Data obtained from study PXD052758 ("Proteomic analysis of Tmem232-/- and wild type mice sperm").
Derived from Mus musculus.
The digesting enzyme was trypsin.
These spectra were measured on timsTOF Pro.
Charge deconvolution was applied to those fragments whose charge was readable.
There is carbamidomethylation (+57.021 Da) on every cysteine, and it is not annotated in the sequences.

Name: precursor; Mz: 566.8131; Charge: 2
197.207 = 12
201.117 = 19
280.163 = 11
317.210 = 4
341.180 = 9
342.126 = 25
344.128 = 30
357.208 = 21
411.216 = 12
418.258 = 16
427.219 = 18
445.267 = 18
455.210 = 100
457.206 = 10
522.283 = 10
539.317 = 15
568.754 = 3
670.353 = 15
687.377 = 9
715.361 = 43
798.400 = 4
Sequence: not identified
Observed mass: 1131.612 Da